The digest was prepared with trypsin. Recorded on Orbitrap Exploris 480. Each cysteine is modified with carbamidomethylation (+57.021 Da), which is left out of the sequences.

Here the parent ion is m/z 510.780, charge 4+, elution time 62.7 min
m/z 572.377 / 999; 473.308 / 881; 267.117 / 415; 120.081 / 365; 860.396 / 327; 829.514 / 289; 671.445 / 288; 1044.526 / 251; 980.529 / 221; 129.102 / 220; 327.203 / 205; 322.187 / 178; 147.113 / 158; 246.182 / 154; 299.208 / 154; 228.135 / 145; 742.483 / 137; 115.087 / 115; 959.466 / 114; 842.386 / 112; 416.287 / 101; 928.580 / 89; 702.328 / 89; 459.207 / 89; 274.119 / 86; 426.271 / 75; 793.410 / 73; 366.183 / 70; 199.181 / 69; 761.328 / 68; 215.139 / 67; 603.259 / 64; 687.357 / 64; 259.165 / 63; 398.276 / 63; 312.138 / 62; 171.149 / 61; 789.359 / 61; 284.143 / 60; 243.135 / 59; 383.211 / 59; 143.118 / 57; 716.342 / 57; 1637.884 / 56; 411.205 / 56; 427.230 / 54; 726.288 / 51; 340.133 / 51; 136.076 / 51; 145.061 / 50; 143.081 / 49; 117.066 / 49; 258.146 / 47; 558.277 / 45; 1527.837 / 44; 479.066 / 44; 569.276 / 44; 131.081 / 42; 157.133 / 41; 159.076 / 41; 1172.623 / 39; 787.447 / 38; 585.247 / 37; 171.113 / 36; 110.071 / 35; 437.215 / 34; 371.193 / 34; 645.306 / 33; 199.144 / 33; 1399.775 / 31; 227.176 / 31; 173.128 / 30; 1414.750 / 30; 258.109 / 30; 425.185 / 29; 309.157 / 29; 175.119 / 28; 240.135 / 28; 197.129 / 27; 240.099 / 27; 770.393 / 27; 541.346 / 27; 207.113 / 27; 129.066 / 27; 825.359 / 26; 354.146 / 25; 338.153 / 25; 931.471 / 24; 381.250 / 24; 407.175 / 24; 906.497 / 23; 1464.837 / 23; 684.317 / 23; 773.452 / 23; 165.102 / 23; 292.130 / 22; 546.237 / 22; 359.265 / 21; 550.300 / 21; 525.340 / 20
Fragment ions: 110.071 (immonium H) | 115.087 (a2) | 120.081 (immonium F) | 143.081 (b2) | 175.119 (y1) | 322.187 (y2) | 437.215 (y3) | 550.300 (y4) | 687.357 (y5) | 770.393 (y6-CH4SO) | 980.529 (y8-CH4SO) | 1044.526 (y8) | 1172.623 (y9) | 1414.750 (y11) | 1527.837 (y12) | 1637.884 (y13-H2O)
Top candidate: AALEQLELKPIM[+15.9949]HLDFR - 90%
Formula: C92H150N24O26S; Calculated mass: 2039.0874 Da; Measured neutral mass: 2039.091 Da; Order not fixed by the main ion series: L3-Q5, E7-L8, P10-M12